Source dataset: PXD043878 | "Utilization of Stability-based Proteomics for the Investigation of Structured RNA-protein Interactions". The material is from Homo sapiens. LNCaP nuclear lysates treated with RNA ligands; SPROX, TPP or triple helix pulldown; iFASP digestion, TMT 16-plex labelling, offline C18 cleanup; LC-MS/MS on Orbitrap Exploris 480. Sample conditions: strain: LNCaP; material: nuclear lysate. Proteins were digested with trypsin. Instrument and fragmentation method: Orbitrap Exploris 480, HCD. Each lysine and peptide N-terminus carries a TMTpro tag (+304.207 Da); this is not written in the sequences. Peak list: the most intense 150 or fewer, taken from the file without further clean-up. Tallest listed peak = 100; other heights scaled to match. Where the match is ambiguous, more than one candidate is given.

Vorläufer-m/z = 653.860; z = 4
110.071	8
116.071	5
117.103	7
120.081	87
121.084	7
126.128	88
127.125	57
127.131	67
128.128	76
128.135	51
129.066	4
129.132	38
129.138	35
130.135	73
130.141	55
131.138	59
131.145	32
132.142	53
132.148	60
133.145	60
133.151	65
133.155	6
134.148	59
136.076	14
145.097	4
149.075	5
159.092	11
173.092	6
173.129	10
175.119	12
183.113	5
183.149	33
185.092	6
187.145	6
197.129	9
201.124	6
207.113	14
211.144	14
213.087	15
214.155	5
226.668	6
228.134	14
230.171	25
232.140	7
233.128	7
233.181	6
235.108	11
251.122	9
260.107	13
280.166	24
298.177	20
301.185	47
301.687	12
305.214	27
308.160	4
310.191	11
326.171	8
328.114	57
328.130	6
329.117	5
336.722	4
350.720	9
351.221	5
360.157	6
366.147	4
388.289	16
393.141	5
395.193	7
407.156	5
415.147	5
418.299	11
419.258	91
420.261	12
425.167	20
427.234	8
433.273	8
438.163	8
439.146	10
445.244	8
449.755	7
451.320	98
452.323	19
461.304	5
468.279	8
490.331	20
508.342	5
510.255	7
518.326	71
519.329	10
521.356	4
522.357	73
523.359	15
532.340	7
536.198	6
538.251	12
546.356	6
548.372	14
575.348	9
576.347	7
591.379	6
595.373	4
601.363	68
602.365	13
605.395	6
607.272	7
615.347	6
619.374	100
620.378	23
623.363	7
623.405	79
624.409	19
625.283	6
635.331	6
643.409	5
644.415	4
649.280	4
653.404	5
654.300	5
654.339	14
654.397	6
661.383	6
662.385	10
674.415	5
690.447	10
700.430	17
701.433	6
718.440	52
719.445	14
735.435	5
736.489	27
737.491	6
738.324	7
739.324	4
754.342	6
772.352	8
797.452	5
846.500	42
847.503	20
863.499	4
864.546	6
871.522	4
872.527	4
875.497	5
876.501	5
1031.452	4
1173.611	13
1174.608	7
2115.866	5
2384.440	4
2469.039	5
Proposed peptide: NVTVQPDDPISFMQLTAK
Est. probability: 99%
Calculated mass: 2611.4177 Da
Matched intensity: 80%
Bonds covered: 12 of 17
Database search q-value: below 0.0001
Source protein: Coatomer subunit beta (COPB1, P53618)
Location: 662-679
Marked peaks: 619.374 = b(3); 451.320 = y(1); 419.258 = b(1); 126.128 = tag reporter; 120.081 = F immonium; 623.405 = y(3); 128.128 = tag reporter; 130.135 = tag reporter; 522.357 = y(2); 518.326 = b(2); 601.363 = b(3)-H2O; 127.131 = tag reporter; 133.151 = tag reporter; 133.145 = tag reporter; 132.148 = tag reporter; 134.148 = tag reporter; 131.138 = tag reporter; 127.125 = tag reporter; 328.114 = int PDD; 130.141 = tag reporter; 132.142 = tag reporter; 718.440 = b(4); 128.135 = tag reporter; 846.500 = b(5); 129.132 = tag reporter; 129.138 = tag reporter; 183.149 = int PI-CO; 131.145 = tag reporter; 736.489 = y(4); 305.214 = tag ion; 280.166 = int PIS-H2O; 620.378 = b(3) M+1; 425.167 = int PDDP; 847.503 = b(5) M+1; 298.177 = int PIS; 490.331 = a(2); 624.409 = y(3) M+1; 452.323 = y(1) M+1; 700.430 = b(4)-H2O; 213.087 = int PD; 523.359 = y(2) M+1; 228.134 = int VQ; 719.445 = b(4) M+1; 211.144 = int PI; 207.113 = int SF-CO; 1173.611 = b(8); 260.107 = int MQ; 602.365 = b(3)-H2O M+1; 538.251 = int PDDPI; 420.261 = b(1) M+1; 235.108 = int SF; 519.329 = b(2) M+1; 690.447 = a(4); 173.129 = int VT-CO; 445.244 = int PISF; 326.171 = int DPI; 121.084 = F immonium M+1; 1174.608 = b(8) M+1; 701.433 = b(4)-H2O M+1; 591.379 = a(3); 201.124 = int VT; 737.491 = y(4) M+1; 605.395 = y(3)-H2O; 615.347 = y(8)²⁺; 185.092 = int PD-CO; 864.546 = y(5); 173.092 = int TA; 625.283 = int PDDPIS; 133.155 = tag reporter; 183.113 = int VT-H2O; 329.117 = int PDD M+1; 145.097 = int TA-CO; 366.147 = int SFM